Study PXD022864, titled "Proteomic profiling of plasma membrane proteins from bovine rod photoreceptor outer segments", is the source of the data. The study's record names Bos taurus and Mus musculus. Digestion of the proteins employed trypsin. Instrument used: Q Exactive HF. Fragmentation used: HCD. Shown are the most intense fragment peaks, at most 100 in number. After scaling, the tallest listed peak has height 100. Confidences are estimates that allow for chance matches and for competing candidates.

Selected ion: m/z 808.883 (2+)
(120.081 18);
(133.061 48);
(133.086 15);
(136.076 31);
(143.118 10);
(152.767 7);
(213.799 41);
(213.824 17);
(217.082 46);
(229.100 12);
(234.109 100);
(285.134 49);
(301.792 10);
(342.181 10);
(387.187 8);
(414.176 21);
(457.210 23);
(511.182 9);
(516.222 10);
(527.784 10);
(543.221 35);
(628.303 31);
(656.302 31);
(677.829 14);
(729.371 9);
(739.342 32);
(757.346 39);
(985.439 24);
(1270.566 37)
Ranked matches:
1. FHEEITPMLDGITN: confident, 99%
Mods: none; Formula: C71H109N17O24S; Bond coverage: 9 of 13; Peptide ends: one end was not made by the enzyme; Order taken from the database: F1-H2, P7-M8, L9-G11
Ion assignments:
y2: 234.11
b2: 285.13
y1: 133.06
y2-NH3: 217.08
b6: 757.35
b11: 1270.57
b4: 543.22
b6-H2O: 739.34
a5: 628.30
b5: 656.30
b8: 985.44
int PMLD: 457.21
b3: 414.18
immonium F: 120.08
int PM: 229.10
int PML: 342.18
y4-NH3: 387.19